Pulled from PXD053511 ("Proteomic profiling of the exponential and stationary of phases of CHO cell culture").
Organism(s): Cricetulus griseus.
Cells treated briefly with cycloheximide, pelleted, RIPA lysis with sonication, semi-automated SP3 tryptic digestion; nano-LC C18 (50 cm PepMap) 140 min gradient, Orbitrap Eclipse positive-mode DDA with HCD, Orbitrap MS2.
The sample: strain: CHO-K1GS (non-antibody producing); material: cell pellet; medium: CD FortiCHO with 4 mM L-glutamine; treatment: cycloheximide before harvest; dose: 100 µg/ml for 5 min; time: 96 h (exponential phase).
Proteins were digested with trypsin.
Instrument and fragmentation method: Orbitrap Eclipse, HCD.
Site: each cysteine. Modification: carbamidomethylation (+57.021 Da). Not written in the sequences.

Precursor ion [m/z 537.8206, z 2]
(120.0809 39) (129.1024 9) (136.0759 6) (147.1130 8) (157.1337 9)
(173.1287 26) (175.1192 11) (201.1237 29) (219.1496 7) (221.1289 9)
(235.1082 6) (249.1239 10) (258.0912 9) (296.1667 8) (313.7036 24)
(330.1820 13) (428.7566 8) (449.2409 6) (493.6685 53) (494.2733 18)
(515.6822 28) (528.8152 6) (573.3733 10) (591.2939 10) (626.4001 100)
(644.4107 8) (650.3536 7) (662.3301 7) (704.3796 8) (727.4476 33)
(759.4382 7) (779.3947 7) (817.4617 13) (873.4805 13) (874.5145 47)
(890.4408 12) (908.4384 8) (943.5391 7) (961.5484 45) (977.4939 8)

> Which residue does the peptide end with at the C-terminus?
The residue is arginine (R).

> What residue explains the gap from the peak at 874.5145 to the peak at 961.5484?
Gap of 87.0339 observed, consistent with residue mass 87.0320 for serine (S).

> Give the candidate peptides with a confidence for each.
1. ISFTPLQLR | 99%

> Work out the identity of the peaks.
- 175.1192: y(1)+
- 626.4001: y(5)+
- 313.7036: y(5)++
- 727.4476: y(6)+
- 874.5145: y(7)+
- 961.5484: y(8)+
- 201.1237: b(2)+
- 449.2409: b(4)+
- 428.7566: y(7)-H2O++
- 943.5391: y(8)-H2O+
- 330.1820: b(3)-H2O+
- 173.1287: a(2)+
- 528.8152: parent-H2O++
- 221.1289: internal FT-CO
- 235.1082: internal SF
- 249.1239: internal FT
- 120.0809: F immonium

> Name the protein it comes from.
Extraembryonic, spermatogenesis, homeobox 1 (Esx1, A0A8C2M2B9), residues 197 to 205.

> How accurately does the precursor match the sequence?
Using the theoretical m/z of 537.8189, one obtains an error of +3.1 ppm.